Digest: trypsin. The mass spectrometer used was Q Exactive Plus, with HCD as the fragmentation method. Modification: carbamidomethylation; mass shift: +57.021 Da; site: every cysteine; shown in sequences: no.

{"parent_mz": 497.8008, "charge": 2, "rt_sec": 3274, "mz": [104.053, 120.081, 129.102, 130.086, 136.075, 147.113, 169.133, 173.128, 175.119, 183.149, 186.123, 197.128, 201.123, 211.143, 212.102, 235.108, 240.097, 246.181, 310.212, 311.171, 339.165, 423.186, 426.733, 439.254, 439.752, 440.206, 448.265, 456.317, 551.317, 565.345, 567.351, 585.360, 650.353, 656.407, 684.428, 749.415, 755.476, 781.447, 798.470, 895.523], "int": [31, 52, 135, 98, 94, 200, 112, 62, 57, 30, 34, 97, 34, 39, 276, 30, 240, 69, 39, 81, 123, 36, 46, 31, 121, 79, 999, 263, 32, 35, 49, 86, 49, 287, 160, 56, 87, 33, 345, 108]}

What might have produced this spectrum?
VPNVEPLVK
Certainty: 99%
Close rivals: n/a

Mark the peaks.
y1-H2O: 129.10
y1-NH3: 130.09
y1: 147.11
a2: 169.13
internal PL-CO: 183.15
b2: 197.13
internal PL: 211.14
internal PN: 212.10
y2: 246.18
internal PLV: 310.21
b3: 311.17
internal VEPL: 439.25
y8-NH3^2+: 439.75
y8^2+: 448.27
y4: 456.32
y5-H2O: 567.35
y5: 585.36
internal PNVEPL: 650.35
y6: 684.43
b7: 749.42
y7-NH3: 781.45
y7: 798.47
y8: 895.52

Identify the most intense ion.
The peak at m/z 448.265 is assigned to y8^2+, which represents the last 8 residues (PNVEPLVK), charge 2+.

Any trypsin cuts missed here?
Zero missed sites.

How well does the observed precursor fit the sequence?
By calculation the m/z is 497.8002, which means an error of +1.2 ppm.

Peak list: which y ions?
y1, y2, y4, y5, y6, y7 and y8.